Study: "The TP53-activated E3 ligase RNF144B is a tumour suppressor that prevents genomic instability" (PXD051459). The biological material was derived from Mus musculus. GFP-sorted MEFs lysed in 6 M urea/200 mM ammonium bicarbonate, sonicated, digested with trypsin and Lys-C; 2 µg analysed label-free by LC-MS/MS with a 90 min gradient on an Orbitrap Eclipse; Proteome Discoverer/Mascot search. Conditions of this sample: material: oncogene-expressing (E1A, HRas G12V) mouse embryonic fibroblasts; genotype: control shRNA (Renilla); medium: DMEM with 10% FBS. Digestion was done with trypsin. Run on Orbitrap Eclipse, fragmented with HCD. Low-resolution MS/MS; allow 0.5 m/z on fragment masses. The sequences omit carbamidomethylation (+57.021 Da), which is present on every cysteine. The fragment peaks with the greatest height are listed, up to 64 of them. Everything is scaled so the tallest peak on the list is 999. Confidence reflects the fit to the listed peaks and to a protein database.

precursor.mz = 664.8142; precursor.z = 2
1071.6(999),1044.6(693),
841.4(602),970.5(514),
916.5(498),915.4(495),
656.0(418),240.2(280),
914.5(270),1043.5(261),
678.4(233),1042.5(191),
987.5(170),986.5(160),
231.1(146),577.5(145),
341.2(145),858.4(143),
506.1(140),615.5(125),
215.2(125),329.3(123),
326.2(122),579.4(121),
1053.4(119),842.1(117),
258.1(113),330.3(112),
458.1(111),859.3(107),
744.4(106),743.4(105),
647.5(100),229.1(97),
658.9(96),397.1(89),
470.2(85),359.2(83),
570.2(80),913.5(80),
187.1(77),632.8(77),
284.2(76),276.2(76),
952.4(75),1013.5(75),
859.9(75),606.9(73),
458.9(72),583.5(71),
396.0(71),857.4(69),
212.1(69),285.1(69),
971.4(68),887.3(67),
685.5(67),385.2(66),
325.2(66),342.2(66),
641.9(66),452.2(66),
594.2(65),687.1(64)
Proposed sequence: GSITEYTATEEK
How sure: 0.99
Other candidates: none
PTMs: none | Elemental formula: C56H89N13O24 | Monoisotopic mass: 1327.6143 Da | Matched intensity: 39% | Bonds covered: 7 of 11 | Protein: BCL2/adenovirus E1B 19 kDa protein-interacting protein 2 (Bnip2, O54940) | Location: 113-124 | Organism: Mus musculus | Residues whose order the peaks leave open: G1-I3, T9-E10, E11-K12
Explained peaks:
- 240.2: b3-H2O
- 258.1: b3
- 276.2: y2
- 341.2: b4-H2O
- 359.2: b4
- 470.2: b5-H2O
- 506.1: y4
- 577.5: y5
- 656.0: prec-H2O 2+
- 678.4: y6
- 841.4: y7
- 952.4: y8-H2O
- 970.5: y8
- 971.4: y8 iso1
- 1053.4: b10
- 1071.6: y9